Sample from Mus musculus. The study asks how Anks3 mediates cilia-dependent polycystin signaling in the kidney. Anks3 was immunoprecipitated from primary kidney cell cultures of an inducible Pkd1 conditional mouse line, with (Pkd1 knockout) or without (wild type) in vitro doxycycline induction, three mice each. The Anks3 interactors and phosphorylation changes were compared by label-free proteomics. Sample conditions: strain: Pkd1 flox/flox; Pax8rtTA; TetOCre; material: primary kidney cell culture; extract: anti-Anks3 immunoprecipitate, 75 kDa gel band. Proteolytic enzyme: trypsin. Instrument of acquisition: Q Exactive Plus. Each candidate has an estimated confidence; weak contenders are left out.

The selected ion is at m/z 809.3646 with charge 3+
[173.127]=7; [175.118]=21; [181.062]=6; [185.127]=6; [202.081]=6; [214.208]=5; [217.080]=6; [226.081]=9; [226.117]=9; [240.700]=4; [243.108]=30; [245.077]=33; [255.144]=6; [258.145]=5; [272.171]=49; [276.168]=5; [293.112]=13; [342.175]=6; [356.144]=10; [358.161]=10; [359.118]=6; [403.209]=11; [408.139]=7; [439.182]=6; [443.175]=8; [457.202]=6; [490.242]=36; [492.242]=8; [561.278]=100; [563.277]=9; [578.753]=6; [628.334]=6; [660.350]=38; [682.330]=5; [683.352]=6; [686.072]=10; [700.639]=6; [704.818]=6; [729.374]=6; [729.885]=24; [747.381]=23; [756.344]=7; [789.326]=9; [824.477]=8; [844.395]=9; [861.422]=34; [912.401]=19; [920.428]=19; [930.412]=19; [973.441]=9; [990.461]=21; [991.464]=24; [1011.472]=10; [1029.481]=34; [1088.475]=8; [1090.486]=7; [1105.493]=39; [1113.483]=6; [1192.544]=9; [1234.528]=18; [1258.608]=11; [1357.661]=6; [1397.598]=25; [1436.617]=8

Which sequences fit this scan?
ASNKPEESSVYEDENSVASMPR
Confidence: firm, 99%

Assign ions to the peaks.
175.118 y1, 202.081 int(SN), 217.080 int(ES), 245.077 int(ED), 255.144 y2-NH3, 258.145 int(SVA), 272.171 y2, 293.112 int(YE), 356.144 int(PEE), 359.118 int(DEN), 403.209 y3, 408.139 int(YED), 443.175 int(PEES), 457.202 b9-NH3++, 490.242 y4, 561.278 y5, 660.350 y6, 729.374 y7-H2O, 747.381 y7, 756.344 b7, 844.395 y8-NH3, 861.422 y8, 912.401 b9-H2O, 930.412 b9, 973.441 y9-NH3, 990.461 y9, 991.464 y9 iso1, 1011.472 b10-H2O, 1029.481 b10, 1088.475 y10-NH3, 1105.493 y10, 1192.544 b11, 1234.528 y11, 1397.598 y12, 1436.617 b13

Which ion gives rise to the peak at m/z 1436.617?
Ion b13 is the peak at m/z 1436.617: the first 13 residues (ASNKPEESSVYED), charge 1+.